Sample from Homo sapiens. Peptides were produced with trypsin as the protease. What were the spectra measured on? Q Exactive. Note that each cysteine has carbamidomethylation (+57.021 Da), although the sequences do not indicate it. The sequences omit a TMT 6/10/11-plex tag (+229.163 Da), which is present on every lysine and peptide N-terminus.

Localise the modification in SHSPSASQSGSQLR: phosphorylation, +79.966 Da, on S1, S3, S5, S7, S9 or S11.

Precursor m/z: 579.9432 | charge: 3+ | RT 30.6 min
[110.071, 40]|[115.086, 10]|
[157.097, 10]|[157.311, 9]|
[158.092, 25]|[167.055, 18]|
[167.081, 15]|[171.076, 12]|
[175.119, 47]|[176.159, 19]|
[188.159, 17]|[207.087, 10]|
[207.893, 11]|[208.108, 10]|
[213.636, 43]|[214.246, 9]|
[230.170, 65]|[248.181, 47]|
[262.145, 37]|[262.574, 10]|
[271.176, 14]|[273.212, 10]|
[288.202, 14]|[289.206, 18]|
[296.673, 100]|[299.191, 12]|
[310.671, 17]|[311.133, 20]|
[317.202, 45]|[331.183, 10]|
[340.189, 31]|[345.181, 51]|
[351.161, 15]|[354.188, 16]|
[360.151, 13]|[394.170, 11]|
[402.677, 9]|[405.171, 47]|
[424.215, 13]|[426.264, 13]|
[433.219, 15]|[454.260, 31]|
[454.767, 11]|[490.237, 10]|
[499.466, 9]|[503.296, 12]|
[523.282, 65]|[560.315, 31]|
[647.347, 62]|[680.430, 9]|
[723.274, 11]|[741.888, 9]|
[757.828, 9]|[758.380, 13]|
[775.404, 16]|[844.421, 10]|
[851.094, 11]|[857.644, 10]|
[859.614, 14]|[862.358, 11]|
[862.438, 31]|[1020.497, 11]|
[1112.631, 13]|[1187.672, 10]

Take b1 at 317.202 and b2 at 454.260: this evidence fits S3 and not S1. When tested against b3++ at 311.133 and y10 at 1020.497, the placement at S3 holds and the placement at S5 does not. Looking at b3++ at 311.133, y8 at 862.438 and y10 at 1020.497, the match is with S3, not with S7. SHS[Phospho]PSASQSGSQLR, modified at S3.

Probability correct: 99%
Peaks accounted for:
immonium H 110.07
y1-NH3 158.09
y1 175.12
tag ion 230.17
b3-H3PO4++ 262.15
y2-NH3 271.18
y2 288.20
a1 289.21
b4-H3PO4++ 310.67
b3++ 311.13
b1 317.20
b5-H3PO4++ 354.19
int(SQSG) 360.15
b5-H2O++ 394.17
a2 426.26
b7-H3PO4++ 433.22
b2 454.26
y4 503.30
b3-H3PO4 523.28
y5 560.32
y6 647.35
y7-NH3 758.38
y7 775.40
y8-H2O 844.42
y8 862.44
y10 1020.50